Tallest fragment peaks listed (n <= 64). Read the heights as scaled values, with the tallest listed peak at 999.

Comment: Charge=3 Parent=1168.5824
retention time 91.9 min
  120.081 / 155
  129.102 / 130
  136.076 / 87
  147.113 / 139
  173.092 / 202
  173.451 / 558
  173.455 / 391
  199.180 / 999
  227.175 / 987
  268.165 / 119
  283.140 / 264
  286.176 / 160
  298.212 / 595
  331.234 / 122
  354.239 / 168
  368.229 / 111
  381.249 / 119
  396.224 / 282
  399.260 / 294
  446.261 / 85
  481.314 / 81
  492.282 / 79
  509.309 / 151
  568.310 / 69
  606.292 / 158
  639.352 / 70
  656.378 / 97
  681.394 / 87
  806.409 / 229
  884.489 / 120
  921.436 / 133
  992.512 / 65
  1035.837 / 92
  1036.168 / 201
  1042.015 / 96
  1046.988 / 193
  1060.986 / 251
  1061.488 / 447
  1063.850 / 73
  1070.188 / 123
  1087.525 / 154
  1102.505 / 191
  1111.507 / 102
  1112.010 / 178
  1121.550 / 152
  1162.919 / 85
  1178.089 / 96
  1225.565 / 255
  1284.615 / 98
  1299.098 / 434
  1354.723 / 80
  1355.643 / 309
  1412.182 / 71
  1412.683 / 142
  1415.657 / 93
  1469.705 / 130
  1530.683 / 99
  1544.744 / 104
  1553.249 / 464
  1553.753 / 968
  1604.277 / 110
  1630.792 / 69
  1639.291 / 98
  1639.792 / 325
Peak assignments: 147.113 [y1], 331.234 [y3], 446.261 [y4], 606.292 [y5], 806.409 [y7], 921.436 [y8], 1121.550 [y10], 1284.615 [y11], 1415.657 [y12], 1530.683 [y13], 1046.988 [y18^2], 1111.507 [y19^2], 1225.565 [y21^2], 1299.098 [y22^2], 1355.643 [y23^2], 1412.182 [y24^2], 1553.249 [y27^2], 1639.291 [y29^2], 227.175 [b2], 298.212 [b3], 399.260 [b4], 681.394 [b7], 129.102 [y1-H2O], 1102.505 [y19-H2O^2], 1544.744 [y27-NH3^2], 1630.792 [y29-NH3^2], 381.249 [b4-H2O], 199.180 [a2], 1162.919 [parent-NH3^3], 173.092 [AT internal], 268.165 [IAT-H2O internal], 283.140 [PAN internal], 286.176 [IAT internal], 396.224 [PANL internal], 509.309 [PANLL internal], 656.378 [PANLLF internal], 120.081 [immonium F], 136.076 [immonium Y], 1112.010 [y19^2 iso1], 1412.683 [y24^2 iso1], 1553.753 [y27^2 iso1], 1639.792 [y29^2 iso1]
Ranked matches:
1. IIATPANLLFLDEPTNHLDMYSIDSLC[+57.0215]DAIK: very strong
Formula: C156H247N37O50S2
Theoretical neutral mass: 3502.7364 Da
Intensity explained: 74%
Bonds covered: 19 of 30
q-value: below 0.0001

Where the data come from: Species in the dataset: Sulfurospirillum multivorans and Sulfurospirillum cavolei NBRC 109482. Conditions of this sample: material: cells; extract: crude extract, short SDS gel cleanup. Protease for the digest: trypsin. Mass spectrometer Orbitrap Fusion, fragmentation HCD.